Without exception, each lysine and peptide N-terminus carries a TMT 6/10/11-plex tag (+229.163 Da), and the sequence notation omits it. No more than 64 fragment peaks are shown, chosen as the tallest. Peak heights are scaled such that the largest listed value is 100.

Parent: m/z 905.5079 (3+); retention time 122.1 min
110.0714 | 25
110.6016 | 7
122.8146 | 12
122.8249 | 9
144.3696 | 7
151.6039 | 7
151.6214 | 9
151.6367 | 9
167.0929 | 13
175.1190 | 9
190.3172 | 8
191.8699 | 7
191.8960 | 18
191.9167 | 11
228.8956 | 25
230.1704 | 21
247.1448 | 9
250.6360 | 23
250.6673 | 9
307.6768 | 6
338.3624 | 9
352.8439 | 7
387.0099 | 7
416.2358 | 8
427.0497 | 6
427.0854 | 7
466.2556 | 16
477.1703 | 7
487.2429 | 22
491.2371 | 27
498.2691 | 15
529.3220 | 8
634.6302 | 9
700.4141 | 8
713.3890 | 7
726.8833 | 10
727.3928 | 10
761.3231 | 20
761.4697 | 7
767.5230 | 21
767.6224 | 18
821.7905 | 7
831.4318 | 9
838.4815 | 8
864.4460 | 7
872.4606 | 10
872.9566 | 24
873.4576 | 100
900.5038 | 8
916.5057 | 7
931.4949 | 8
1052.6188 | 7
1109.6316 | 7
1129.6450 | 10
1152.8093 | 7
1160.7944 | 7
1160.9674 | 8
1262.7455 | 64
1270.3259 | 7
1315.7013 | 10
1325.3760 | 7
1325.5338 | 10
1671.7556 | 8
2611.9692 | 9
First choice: TINSANTVVEGHPLTILNLPPER [90%]
Molecular formula: C117[13C]4H201N32[15N]O37
Intensity explained: 35%
Bonds covered: 8 of 22
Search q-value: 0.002
Peptide ends: one end was not made by the enzyme
Stretches of unproven order: T1-T7, E10-G11, P13-L14, T15-I16, L17-L19, P20-E22
Annotated peaks: 175.1190 y1, 498.2691 y4, 838.4815 y7, 1052.6188 y9, 1262.7455 y11, 700.4141 y12^2+, 931.4949 b7, 1129.6450 b9, 1315.7013 b11, 726.8833 b12^2+, 873.4576 b15-H2O^2+, 110.0714 Imm-H, 230.1704 cleaved tag

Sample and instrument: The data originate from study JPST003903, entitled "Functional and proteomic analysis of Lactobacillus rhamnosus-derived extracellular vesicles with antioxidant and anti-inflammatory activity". Organism of origin: Lacticaseibacillus rhamnosus. Recorded for this sample: strain: BS-Pro-8 (KCTC 15876BP); material: bacterial vesicles (extracellular vesicles and cell-derived vesicles, pooled); method: TMT 6-plex, nano-LC C18, Orbitrap Exploris 480; tmt channels: extracellular vesicles and cell-derived vesicles. Protease: trypsin. Fragmentation = HCD.